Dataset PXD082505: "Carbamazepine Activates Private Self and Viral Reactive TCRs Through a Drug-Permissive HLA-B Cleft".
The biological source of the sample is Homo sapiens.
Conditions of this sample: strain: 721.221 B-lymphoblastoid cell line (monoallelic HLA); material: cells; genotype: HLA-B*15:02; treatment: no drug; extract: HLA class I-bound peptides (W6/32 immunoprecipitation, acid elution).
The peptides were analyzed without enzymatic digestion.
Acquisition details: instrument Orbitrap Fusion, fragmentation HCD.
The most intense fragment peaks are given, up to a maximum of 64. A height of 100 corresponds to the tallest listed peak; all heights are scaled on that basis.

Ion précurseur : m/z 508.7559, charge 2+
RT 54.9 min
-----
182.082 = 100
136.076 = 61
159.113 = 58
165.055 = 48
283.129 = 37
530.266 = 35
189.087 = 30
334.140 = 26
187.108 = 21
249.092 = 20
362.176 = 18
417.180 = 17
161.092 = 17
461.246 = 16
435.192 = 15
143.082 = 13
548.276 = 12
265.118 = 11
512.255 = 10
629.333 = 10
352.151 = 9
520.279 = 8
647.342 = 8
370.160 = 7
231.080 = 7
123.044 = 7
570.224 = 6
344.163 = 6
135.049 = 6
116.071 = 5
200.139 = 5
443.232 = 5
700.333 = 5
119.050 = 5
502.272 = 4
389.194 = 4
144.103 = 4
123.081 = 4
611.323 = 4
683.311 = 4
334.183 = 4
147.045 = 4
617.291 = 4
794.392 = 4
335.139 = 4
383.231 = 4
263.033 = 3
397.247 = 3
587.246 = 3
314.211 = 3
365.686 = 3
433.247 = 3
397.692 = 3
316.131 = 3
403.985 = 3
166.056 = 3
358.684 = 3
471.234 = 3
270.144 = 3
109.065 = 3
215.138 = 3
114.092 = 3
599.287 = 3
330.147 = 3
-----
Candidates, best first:
#1 SVM(+15.99)TLVSTY [0.99]
Chemical formula: C44H73N9O16S; Explained intensity: 73%; Bonds covered: 7 of 8; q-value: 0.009; Residues the ladder does not order: S1-V2
Fragment annotation: 182.08 is y1; 283.13 is y2; 370.16 is y3; 187.11 is b2; 334.14 is b3; 435.19 is b4; 548.28 is b5; 647.34 is b6; 265.12 is y2-H2O; 352.15 is y3-H2O; 270.14 is b3-CH4SO; 316.13 is b3-H2O; 417.18 is b4-H2O; 530.27 is b5-H2O; 629.33 is b6-H2O; 159.11 is a2; 520.28 is a5; 161.09 is internal ST-CO; 189.09 is internal ST; 215.14 is internal TL; 231.08 is internal M(+15.99)T-H2O; 249.09 is internal M(+15.99)T; 344.16 is internal M(+15.99)TL-H2O; 362.18 is internal M(+15.99)TL; 461.25 is internal VM(+15.99)TL; 136.08 is immonium Y